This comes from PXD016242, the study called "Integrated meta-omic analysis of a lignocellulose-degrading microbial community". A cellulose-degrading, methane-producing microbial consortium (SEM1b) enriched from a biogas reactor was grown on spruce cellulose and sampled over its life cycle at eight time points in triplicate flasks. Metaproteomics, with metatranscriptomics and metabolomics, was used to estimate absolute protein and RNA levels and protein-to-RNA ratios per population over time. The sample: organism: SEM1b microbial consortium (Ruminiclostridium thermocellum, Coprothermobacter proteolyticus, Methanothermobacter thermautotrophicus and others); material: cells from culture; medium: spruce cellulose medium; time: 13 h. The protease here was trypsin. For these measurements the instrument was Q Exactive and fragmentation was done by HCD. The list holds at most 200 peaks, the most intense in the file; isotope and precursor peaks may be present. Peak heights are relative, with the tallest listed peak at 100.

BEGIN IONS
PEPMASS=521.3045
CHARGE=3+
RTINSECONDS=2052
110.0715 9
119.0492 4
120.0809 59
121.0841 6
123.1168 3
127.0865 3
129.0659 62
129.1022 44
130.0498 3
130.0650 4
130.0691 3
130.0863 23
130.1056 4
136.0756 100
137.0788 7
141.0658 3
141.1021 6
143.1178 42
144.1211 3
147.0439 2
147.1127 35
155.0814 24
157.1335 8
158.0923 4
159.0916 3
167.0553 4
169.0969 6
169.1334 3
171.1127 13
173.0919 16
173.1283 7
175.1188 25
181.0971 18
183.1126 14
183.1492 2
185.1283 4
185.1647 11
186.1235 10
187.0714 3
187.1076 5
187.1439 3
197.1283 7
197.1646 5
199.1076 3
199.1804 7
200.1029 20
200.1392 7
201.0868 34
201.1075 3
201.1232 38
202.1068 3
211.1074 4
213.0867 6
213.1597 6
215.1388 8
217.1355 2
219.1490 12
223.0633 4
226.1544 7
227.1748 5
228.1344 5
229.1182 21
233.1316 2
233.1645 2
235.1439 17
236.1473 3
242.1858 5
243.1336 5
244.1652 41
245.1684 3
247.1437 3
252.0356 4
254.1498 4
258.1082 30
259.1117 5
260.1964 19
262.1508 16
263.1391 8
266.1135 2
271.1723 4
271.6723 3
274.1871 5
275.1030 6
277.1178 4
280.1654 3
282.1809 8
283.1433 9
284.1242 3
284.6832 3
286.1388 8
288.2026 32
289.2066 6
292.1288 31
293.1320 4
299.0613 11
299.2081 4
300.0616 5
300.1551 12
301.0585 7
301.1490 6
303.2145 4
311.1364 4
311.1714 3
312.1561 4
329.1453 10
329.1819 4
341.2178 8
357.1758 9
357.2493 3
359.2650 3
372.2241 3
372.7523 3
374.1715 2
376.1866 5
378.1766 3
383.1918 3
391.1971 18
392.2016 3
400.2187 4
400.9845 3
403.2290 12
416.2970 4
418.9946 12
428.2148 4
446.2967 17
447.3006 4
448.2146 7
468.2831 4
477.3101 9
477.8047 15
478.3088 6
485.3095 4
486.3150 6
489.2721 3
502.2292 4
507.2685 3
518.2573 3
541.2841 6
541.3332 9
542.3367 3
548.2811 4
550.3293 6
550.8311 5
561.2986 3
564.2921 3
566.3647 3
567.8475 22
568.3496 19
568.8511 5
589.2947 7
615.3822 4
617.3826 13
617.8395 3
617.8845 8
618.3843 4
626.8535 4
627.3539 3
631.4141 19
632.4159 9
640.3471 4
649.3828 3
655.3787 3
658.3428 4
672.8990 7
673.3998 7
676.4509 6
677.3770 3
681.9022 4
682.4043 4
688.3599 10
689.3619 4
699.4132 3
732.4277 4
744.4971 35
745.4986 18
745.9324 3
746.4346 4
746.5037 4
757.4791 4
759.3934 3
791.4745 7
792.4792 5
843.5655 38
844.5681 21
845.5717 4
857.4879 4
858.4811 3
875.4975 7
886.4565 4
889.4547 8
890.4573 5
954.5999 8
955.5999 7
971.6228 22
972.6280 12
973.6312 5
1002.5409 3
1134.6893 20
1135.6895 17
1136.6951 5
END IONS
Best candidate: AGAEVYQVLK(+57.02)SVLK (0.90)
Modified residues: carbamidomethylation on K10
Calculated monoisotopic mass: 1560.8875 Da
Intensity explained: 45%
Cleavages seen: 13 of 13
Protein: Enolase (eno, B5Y9E0)
Residues the ladder does not order: none
Interpreted peaks:
b2+	129.07
y1-H2O+	129.10
y1-NH3+	130.09
Imm-Y	136.08
Imm-Y iso1	137.08
y1+	147.11
b3+	200.10
b3+ iso1	201.11
y4-NH3++	215.14
y2-H2O+	242.19
internal-GAE	258.11
internal-GAE iso1	259.11
y2+	260.20
internal-AEV	300.16
a4+	301.15
b4-H2O+	311.14
b4+	329.15
internal-QVL	341.22
internal-GAEV	357.18
y3+	359.27
internal-K(+57.02)SV	372.22
y6++	372.75
internal-VYQ	391.20
internal-VYQ iso1	392.20
a5+	400.22
b5+	428.21
y4+	446.30
y4+ iso1	447.30
y8-H2O++	477.31
y8-NH3++	477.80
y8-NH3++ iso1	478.31
internal-VLK(+57.02)S	485.31
y8++	486.32
y9++	567.85
y9++ iso1	568.35
y9++ iso2	568.85
y10++	617.38
y10++ iso1	617.88
y10++ iso2	618.38
y5+	631.41
y5+ iso1	632.42
y11-H2O++	672.90
y11-H2O++ iso1	673.40
y11++	681.90
y11++ iso1	682.40
y6+	744.50
y6+ iso1	745.50
y13++	745.93
y13++ iso1	746.43
y6+ iso2	746.50
y7+	843.57
y7+ iso1	844.57
y7+ iso2	845.57
y8-NH3+	954.60
y8-NH3+ iso1	955.60
y8+	971.62
y8+ iso1	972.63
y8+ iso2	973.63
y9+	1134.69
y9+ iso1	1135.69
y9+ iso2	1136.70